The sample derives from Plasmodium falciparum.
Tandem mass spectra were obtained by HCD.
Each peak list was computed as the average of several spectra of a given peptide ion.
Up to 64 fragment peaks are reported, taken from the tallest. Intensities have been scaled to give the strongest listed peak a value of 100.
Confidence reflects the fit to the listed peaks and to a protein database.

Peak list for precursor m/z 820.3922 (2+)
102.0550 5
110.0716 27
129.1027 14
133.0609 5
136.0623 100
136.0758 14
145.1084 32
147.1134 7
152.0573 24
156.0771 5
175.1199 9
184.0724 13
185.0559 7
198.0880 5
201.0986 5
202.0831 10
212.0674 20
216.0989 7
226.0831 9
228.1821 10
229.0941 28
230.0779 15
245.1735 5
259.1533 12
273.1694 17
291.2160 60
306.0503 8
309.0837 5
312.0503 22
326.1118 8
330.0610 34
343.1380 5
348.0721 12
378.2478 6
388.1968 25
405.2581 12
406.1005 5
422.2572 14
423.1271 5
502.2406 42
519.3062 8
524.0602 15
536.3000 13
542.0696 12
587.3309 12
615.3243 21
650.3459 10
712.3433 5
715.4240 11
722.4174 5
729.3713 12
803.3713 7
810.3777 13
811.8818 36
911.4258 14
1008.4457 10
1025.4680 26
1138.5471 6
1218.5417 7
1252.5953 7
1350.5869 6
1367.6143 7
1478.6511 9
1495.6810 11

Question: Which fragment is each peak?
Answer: 291.2160 = y1; 422.2572 = y2; 536.3000 = y3; 650.3459 = y4; 810.3777 = y5; 911.4258 = y6; 1025.4680 = y7; 1138.5471 = y8; 1252.5953 = y9; 1367.6143 = y10; 273.1694 = b1; 388.1968 = b2; 502.2406 = b3; 615.3243 = b4; 729.3713 = b5; 1218.5417 = b9; 1008.4457 = y7-NH3; 1350.5869 = y10-NH3; 712.3433 = b5-NH3; 245.1735 = a1; 587.3309 = a4; 811.8818 = precursor-NH3++; 145.1084 = tag ion

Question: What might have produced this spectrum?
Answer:
* [+144.1021]-QDNINTC[+57.0215]NNMK[+144.1021] [99%]

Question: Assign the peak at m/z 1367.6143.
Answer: m/z 1367.6143, ion y10, the last 10 residues (DNINTCNNMK), charge 1+.